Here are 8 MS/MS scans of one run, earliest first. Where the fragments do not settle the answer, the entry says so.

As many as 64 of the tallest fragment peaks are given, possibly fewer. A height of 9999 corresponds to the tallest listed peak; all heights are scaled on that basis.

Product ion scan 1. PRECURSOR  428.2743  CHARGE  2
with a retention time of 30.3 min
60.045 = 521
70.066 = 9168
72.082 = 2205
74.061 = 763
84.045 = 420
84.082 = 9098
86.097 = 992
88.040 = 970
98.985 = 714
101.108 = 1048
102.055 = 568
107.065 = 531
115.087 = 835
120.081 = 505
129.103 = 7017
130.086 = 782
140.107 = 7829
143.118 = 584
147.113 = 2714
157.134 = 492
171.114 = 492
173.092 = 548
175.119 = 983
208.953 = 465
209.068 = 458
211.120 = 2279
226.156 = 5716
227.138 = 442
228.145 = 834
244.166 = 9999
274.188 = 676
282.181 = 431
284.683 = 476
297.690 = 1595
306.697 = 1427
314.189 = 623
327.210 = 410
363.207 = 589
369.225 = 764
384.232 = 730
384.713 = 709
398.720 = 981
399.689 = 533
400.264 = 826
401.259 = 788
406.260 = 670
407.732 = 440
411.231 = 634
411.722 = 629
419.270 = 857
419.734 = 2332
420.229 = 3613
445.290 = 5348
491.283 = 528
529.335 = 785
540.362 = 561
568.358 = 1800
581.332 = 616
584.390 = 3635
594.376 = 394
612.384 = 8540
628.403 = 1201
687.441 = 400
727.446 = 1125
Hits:
- ARVTK[Propionyl]PK	90%
Intensity explained: 61%; Taxon: Homo sapiens
Labelled peaks: 244.166 (y2), 70.066 (immonium P), 84.082 (immonium K-NH3), 612.384 (b5), 129.103 (y1-H2O), 226.156 (y2-H2O), 584.390 (a5), 147.113 (y1), 211.120 (b2-NH3), 72.082 (immonium V), 297.690 (b5-H2O 2+), 306.697 (b5 2+), 628.403 (y5), 101.108 (immonium K), 419.270 (prec-H2O 2+), 228.145 (b2), 529.335 (y4), 130.086 (y1-NH3), 74.061 (immonium T), 227.138 (y2-NH3), 594.376 (b5-H2O)

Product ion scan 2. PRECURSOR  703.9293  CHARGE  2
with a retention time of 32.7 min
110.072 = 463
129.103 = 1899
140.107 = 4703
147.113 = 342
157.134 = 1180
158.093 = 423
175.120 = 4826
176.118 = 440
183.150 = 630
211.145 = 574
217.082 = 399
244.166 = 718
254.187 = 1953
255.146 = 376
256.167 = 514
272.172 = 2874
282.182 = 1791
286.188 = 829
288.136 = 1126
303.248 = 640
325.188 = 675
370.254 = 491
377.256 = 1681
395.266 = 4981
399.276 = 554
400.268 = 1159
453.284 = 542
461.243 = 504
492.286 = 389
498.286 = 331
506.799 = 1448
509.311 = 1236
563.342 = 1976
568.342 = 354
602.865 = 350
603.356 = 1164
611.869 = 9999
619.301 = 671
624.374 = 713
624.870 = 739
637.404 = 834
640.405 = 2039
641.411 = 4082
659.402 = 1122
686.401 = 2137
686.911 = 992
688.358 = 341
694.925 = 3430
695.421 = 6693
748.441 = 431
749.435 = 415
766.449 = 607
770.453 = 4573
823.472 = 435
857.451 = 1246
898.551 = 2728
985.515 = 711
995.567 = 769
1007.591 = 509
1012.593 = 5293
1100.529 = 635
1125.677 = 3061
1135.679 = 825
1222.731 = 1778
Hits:
- [Propionyl]-KPLNKEGK[Propionyl]KPR	50%
- K[Propionyl]PLNKEGK[Propionyl]KPR	40%
These differ only in where the modification sits.
Taxon: Homo sapiens
Labelled peaks (first sequence): 611.869 (y10 2+), 695.421 (prec-NH3 2+), 1012.593 (y8), 395.266 (b3), 175.120 (y1), 770.453 (y6), 641.411 (y5), 694.925 (prec-H2O 2+), 1125.677 (y9), 272.172 (y2), 898.551 (y7), 563.342 (y9 2+), 254.187 (a2), 282.182 (b2), 1222.731 (y10), 377.256 (b3-H2O), 506.799 (y8 2+), 509.311 (b4), 157.134 (a1), 603.356 (y10-NH3 2+), 400.268 (y3), 637.404 (b5), 1135.679 (b9), 995.567 (y8-NH3), 325.188 (PLN internal), 183.150 (PL-CO internal), 766.449 (b6), 211.145 (PL internal), 453.284 (PLNK internal), 1007.591 (b8), 823.472 (b7), 748.441 (b6-H2O), 158.093 (y1-NH3), 492.286 (b4-NH3), 255.146 (y2-NH3), 568.342 (b9 2+), 602.865 (y10-H2O 2+), 498.286 (y8-NH3 2+)

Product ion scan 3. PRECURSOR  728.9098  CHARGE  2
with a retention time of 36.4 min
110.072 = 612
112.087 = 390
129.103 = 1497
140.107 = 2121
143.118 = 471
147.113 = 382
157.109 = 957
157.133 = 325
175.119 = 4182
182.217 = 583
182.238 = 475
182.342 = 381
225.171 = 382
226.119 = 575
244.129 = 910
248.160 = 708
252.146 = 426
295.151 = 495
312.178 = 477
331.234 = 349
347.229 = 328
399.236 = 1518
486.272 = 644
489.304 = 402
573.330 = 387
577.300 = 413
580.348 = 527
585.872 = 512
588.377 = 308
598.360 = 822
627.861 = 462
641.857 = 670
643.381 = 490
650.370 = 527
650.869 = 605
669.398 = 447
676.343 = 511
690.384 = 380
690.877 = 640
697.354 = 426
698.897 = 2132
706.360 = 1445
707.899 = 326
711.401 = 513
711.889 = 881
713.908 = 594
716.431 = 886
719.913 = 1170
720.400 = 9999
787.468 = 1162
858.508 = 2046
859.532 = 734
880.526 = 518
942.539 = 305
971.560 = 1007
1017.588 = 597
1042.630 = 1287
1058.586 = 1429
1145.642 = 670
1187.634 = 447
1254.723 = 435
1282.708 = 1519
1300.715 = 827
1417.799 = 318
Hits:
- RIESPLK[Propionyl]HQHR	85%
Intensity explained: 50%; Taxon: Homo sapiens
Labelled peaks: 720.400 (prec-NH3 2+), 175.119 (y1), 1282.708 (b10), 399.236 (b3), 1058.586 (y8), 719.913 (prec-H2O 2+), 971.560 (y7), 157.109 (y1-H2O), 1300.715 (y10), 1145.642 (b9), 641.857 (b10 2+), 486.272 (b4), 110.072 (immonium H), 650.869 (y10 2+), 1017.588 (b8), 880.526 (b7), 295.151 (y2-NH3), 312.178 (y2), 1187.634 (y9), 577.300 (y4), 112.087 (immonium R-NH3), 573.330 (b9 2+)

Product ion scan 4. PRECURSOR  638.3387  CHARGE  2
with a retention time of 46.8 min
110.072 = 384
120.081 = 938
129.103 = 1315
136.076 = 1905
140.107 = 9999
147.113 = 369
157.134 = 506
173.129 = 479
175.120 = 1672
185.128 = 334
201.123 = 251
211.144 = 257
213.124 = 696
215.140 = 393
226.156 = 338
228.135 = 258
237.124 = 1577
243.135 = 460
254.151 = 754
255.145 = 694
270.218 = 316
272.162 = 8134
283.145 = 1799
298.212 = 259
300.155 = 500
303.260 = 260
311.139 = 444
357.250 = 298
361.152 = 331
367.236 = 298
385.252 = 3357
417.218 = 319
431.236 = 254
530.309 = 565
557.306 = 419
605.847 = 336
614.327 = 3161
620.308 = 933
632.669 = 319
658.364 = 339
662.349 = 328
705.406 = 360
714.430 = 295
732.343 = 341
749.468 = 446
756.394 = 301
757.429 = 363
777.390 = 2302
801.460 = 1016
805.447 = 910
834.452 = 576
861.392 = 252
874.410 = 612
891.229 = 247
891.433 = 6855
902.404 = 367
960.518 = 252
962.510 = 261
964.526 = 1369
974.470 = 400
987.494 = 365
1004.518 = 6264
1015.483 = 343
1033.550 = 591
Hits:
- SK[Propionyl]INYGGDIPR	90%
Intensity explained: 54%; Taxon: Homo sapiens
Labelled peaks: 272.162 (b2), 891.433 (b8), 1004.518 (b9), 385.252 (b3), 614.327 (y6), 777.390 (y7), 136.076 (immonium Y), 175.120 (y1), 254.151 (b2-H2O), 255.145 (y2-NH3), 874.410 (b8-NH3), 557.306 (y5), 987.494 (b9-NH3), 662.349 (b5), 270.218 (K[Propionyl]I-CO internal), 367.236 (b3-H2O), 357.250 (a3), 298.212 (K[Propionyl]I internal), 228.135 (IN internal), 211.144 (IP internal)

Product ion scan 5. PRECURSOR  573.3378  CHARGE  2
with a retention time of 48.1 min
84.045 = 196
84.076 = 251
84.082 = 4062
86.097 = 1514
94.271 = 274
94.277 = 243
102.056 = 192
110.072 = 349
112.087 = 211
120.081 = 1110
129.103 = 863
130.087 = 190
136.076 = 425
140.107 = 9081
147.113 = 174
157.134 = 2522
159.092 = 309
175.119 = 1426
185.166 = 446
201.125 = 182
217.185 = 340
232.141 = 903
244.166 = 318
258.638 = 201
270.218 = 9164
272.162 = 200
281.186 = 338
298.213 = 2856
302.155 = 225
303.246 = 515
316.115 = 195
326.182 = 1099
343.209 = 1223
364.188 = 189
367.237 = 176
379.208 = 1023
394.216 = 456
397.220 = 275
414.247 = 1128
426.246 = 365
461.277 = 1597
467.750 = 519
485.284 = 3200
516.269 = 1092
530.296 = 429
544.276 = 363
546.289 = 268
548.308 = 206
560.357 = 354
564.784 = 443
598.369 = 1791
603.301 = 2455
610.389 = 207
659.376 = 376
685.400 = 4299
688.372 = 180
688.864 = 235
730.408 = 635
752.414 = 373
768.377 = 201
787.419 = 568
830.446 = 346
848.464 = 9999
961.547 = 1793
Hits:
- K[Propionyl]LYSIAAPAR	85%
Intensity explained: 60%; Taxon: Homo sapiens
Labelled peaks: 848.464 (y8), 270.218 (a2), 685.400 (y7), 485.284 (y5), 298.213 (b2), 157.134 (a1), 961.547 (y9), 598.369 (y6), 461.277 (b3), 86.097 (immonium L/I), 175.119 (y1), 343.209 (y3), 414.247 (y4), 326.182 (y3-NH3), 530.296 (b4-H2O), 136.076 (immonium Y), 830.446 (y8-H2O), 281.186 (b2-NH3), 397.220 (y4-NH3), 112.087 (immonium R-NH3), 548.308 (b4), 272.162 (SIA internal), 364.188 (LYS internal), 201.125 (SI internal)

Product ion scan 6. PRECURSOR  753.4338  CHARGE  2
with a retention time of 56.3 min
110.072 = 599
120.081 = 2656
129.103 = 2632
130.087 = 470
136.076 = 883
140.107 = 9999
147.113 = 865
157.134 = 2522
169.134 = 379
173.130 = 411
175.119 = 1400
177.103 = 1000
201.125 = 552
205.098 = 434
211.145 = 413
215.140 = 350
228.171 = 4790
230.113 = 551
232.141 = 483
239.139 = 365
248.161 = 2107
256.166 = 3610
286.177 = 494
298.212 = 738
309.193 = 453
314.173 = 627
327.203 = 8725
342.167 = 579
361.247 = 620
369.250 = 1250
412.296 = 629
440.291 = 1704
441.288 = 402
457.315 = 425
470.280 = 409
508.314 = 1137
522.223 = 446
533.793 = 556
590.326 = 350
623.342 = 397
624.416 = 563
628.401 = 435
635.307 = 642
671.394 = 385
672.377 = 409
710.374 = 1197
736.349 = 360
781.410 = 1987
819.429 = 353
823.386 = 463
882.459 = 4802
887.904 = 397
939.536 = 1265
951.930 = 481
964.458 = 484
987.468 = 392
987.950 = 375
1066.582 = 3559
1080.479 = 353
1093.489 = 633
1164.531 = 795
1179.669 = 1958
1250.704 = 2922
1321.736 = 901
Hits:
- K[Propionyl]AALK[Propionyl]TASDFITK	90%
Intensity explained: 66%; Taxon: Homo sapiens
Labelled peaks: 327.203 (b3), 882.459 (y8), 228.171 (a2), 256.166 (b2), 1066.582 (y9), 1250.704 (y11), 120.081 (immonium F), 129.103 (y1-H2O), 157.134 (a1), 248.161 (y2), 781.410 (y7), 1179.669 (y10), 440.291 (b4), 369.250 (ALK[Propionyl] internal), 710.374 (y6), 508.314 (y4), 1321.736 (y12), 147.113 (y1), 298.212 (LK[Propionyl] internal), 412.296 (a4), 361.247 (y3), 624.416 (b5), 533.793 (y9 2+), 286.177 (K[Propionyl]T internal), 130.087 (y1-NH3), 309.193 (b3-H2O), 623.342 (y5), 239.139 (b2-NH3), 215.140 (IT internal)

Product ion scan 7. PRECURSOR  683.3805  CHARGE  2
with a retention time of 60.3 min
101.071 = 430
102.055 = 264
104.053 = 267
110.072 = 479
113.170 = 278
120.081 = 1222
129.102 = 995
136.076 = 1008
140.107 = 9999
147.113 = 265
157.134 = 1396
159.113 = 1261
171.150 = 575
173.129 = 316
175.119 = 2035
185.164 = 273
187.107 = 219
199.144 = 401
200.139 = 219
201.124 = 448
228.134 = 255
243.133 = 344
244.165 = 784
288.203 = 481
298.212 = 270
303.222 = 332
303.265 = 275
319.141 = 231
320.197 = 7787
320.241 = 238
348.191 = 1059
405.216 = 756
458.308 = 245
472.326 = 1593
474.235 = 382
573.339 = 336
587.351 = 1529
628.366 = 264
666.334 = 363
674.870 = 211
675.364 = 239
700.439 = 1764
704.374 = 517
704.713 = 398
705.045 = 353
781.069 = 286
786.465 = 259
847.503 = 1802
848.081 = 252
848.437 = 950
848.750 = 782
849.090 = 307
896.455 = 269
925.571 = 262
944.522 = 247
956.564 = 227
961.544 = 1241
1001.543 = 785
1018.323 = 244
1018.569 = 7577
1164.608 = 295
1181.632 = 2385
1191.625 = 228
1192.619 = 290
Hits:
- K[Propionyl]YGNFIDK[Propionyl]LR	85%
Intensity explained: 57%; Taxon: Homo sapiens
Labelled peaks: 320.197 (a2), 1018.569 (y8), 1181.632 (y9), 175.119 (y1), 847.503 (y6), 700.439 (y5), 472.326 (y3), 587.351 (y4), 157.134 (a1), 961.544 (y7), 120.081 (immonium F), 348.191 (b2), 136.076 (immonium Y), 1001.543 (y8-NH3), 405.216 (b3), 288.203 (y2), 1164.608 (y9-NH3), 298.212 (K[Propionyl]L internal), 944.522 (y7-NH3), 319.141 (GNF internal), 674.870 (prec-NH3 2+)

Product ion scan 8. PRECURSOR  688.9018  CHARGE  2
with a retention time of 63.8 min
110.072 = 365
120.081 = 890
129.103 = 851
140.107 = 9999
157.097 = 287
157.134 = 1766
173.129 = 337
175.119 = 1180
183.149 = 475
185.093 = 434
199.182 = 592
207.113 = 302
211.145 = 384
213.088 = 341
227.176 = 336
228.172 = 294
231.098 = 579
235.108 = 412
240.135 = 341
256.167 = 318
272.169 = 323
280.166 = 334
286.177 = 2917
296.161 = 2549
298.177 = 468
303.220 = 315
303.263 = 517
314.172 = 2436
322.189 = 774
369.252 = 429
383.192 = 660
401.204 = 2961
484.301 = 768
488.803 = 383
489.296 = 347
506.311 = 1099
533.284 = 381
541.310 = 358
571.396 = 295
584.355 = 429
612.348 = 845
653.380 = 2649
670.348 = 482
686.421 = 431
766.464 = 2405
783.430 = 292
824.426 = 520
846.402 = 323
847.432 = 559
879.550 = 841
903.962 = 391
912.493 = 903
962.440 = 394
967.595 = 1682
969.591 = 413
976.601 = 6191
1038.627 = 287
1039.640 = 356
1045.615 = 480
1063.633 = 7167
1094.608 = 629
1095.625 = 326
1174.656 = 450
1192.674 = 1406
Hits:
- K[Propionyl]ESPLLFK[Propionyl]FR	90%
Intensity explained: 61%; Taxon: Homo sapiens
Labelled peaks: 1063.633 (y8), 976.601 (y7), 401.204 (b3), 286.177 (a2), 653.380 (y4), 296.161 (b2-H2O), 314.172 (b2), 766.464 (y5), 157.134 (a1), 1192.674 (y9), 175.119 (y1), 506.311 (y3), 120.081 (immonium F), 879.550 (y6), 322.189 (y2), 383.192 (b3-H2O), 199.182 (LL-CO internal), 1045.615 (y8-H2O), 183.149 (PL-CO internal), 298.177 (SPL internal), 1174.656 (y9-H2O), 185.093 (SP internal), 211.145 (PL internal), 488.803 (y7 2+), 227.176 (LL internal), 280.166 (SPL-H2O internal), 157.097 (SP-CO internal)

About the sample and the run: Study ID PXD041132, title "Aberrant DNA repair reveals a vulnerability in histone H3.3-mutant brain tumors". The analysed material came from Homo sapiens. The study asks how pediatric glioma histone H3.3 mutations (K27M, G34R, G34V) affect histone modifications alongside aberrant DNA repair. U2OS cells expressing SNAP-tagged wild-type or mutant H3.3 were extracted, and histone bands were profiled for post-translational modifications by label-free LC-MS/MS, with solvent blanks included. Sample details: strain: U2OS; material: cells (histone gel bands from total extract). enzyme=trypsin. Instrument used: Q Exactive HF. Fragmentation used: HCD.